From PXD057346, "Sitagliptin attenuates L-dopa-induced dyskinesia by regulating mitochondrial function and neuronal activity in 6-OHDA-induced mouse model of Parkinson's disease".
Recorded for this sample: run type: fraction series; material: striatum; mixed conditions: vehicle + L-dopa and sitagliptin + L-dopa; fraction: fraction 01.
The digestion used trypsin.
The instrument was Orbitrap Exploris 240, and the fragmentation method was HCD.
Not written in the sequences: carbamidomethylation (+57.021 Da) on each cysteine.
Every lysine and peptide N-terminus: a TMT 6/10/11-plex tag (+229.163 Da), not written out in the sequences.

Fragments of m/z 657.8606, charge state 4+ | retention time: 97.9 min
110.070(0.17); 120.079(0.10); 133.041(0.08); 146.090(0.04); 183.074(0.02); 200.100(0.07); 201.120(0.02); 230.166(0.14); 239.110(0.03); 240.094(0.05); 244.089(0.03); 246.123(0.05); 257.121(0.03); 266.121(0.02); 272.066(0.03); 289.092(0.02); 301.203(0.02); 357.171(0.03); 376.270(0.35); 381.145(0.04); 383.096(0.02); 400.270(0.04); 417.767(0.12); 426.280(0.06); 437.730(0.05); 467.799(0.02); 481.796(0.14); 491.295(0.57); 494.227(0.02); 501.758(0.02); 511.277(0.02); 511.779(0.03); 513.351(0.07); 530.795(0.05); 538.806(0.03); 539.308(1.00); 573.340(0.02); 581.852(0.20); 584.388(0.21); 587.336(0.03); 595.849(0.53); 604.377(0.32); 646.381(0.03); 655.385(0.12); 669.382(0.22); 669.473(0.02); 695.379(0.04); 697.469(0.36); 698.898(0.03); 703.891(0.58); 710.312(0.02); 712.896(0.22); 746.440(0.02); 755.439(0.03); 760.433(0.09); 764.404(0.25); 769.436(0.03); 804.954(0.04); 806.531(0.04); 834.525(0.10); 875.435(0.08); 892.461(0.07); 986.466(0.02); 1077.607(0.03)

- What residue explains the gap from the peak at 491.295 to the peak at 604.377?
  The observed gap, 113.082, agrees with the residue mass of leucine or isoleucine (L/I), 113.084.

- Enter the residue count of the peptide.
  A total of 19 residues.

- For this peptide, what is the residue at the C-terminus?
  K (lysine).

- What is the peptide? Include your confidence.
  AVLALHQDLFSLAQQCIDK
Est. probability: 99%
Alternatives: nothing close

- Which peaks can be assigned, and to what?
  y(1)+ = 376.270 | y(2)+ = 491.295 | y(3)+ = 604.377 | y(4)+ = 764.404 | y(5)+ = 892.461 | b(1)+ = 301.203 | b(2)+ = 400.270 | b(3)+ = 513.351 | b(4)+ = 584.388 | b(5)+ = 697.469 | b(6)+ = 834.525 | b(6)++ = 417.767 | b(7)++ = 481.796 | b(8)+ = 1077.607 | b(8)++ = 539.308 | b(9)++ = 595.849 | b(10)++ = 669.382 | b(11)++ = 712.896 | b(12)++ = 769.436 | b(13)++ = 804.954 | y(5)-NH3+ = 875.435 | y(5)-H2O++ = 437.730 | y(6)-H2O++ = 501.758 | b(8)-NH3++ = 530.795 | b(9)-NH3++ = 587.336 | b(11)-H2O++ = 703.891 | b(12)-H2O++ = 760.433 | a(5)+ = 669.473 | a(6)+ = 806.531 | internal AQ = 200.100 | internal SL = 201.120 | internal QD = 244.089 | internal QQ = 257.121 | internal HQ = 266.121 | internal QC = 289.092 | internal QDL = 357.171 | internal HQD = 381.145 | internal LHQD = 494.227 | immonium H = 110.070 | immonium F = 120.079 | immonium C(cam) = 133.041 | cleaved tag = 230.166

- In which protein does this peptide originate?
  Serine/threonine-protein kinase mTOR (Mtor, Q9JLN9), residues 1548 to 1566.

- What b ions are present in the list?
  b1, b2, b3, b4, b5, b6, b7, b8, b9, b10, b11, b12 and b13.